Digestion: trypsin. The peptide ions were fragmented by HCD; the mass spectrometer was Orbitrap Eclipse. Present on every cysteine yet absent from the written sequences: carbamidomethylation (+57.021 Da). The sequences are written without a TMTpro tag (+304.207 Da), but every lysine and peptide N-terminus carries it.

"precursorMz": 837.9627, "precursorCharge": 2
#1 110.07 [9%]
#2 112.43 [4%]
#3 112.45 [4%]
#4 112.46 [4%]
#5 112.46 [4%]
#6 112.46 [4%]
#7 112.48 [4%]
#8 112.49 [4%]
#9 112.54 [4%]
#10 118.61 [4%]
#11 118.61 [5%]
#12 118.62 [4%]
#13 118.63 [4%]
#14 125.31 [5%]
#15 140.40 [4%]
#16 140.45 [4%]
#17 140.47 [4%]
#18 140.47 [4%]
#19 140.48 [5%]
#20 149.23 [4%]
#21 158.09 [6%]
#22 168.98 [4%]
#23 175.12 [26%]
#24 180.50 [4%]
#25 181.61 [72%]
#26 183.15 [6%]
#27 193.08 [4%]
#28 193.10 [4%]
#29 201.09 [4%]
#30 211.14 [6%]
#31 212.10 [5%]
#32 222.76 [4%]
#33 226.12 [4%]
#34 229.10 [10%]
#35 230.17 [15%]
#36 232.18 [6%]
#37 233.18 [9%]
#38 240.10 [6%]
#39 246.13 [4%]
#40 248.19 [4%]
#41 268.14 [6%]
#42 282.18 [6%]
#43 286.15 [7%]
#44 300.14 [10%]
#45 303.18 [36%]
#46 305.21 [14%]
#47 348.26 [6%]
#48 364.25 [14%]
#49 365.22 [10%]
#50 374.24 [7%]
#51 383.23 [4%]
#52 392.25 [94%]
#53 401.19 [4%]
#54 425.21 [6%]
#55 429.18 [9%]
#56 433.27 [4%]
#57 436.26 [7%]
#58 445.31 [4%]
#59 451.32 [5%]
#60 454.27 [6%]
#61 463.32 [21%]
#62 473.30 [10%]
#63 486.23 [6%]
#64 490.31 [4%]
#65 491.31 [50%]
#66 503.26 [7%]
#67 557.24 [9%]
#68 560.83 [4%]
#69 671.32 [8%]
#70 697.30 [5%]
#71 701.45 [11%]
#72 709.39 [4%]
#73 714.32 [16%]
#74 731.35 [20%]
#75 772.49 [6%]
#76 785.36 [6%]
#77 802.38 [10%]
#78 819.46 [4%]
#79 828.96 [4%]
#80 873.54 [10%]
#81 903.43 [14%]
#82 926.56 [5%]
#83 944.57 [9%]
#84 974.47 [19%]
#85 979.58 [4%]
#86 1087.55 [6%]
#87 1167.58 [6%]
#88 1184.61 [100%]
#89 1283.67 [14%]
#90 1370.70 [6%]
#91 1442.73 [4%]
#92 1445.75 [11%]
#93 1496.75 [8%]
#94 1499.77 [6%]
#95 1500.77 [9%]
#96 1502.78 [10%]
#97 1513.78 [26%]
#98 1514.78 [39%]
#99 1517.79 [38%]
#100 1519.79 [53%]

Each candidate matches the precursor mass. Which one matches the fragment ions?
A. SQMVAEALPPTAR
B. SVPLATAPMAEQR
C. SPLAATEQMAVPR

B; SVPLATAPMAEQR.

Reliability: near certain
Peak identities:
y1-NH3+: 158.09
y1+: 175.12
int. PL-CO: 183.15
int. AE: 201.09
int. PL: 211.14
int. PM: 229.10
int. PLA: 282.18
y2-NH3+: 286.15
int. APM: 300.14
y2+: 303.18
whole tag: 305.21
a1+: 364.25
int. PLAT: 383.23
b1+: 392.25
int. TAPM: 401.19
int. PMAE: 429.18
int. PLATA: 454.27
a2+: 463.32
b2-H2O+: 473.30
y4-NH3+: 486.23
b2+: 491.31
y4+: 503.26
int. PMAEQ: 557.24
b4+: 701.45
y6-NH3+: 714.32
y6+: 731.35
b5+: 772.49
y7-NH3+: 785.36
y7+: 802.38
precursor-H2O++: 828.96
b6+: 873.54
y8+: 903.43
b7-H2O+: 926.56
b7+: 944.57
y9+: 974.47
y10+: 1087.55
y11-NH3+: 1167.58
y11+: 1184.61
y12+: 1283.67